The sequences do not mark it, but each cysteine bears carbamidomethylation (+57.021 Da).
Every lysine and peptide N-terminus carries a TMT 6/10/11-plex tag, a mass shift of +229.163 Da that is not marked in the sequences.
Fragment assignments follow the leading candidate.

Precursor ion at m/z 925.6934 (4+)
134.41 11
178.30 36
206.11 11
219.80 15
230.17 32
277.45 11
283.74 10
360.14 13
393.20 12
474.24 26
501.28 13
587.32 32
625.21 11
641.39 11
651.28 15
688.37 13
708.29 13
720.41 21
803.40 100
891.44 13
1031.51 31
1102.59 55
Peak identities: 720.41 -> y4, 1102.59 -> y8, 474.24 -> b2 +DE, 587.32 -> b3 +L, 688.37 -> b4 +T, 803.40 -> b5 +D, 1031.51 -> b7 +LD, 360.14 -> int TEE, 230.17 -> intact tag
Peptide call: DELTDLDQSNVTEETPEGEEHPVADTENK
Match confidence: fairly confident
Modifications: only the fixed ones; Elemental formula: C148[13C]8H245N37[15N]2O64; Theoretical neutral mass: 3698.7325 Da; Precursor error: +3.2 ppm; Intensity explained: 64%; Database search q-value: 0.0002; Precursor neutral mass: 3698.744 Da

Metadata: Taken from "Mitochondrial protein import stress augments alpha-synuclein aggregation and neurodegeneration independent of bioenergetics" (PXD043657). Sampled organism(s): Mus musculus. The sample: material: spinal cord, Triton X-100 insoluble fraction; extract: 0.5% Triton X-100 insoluble fraction. Digestion of the proteins employed trypsin. Acquisition instrument: Orbitrap Fusion Lumos.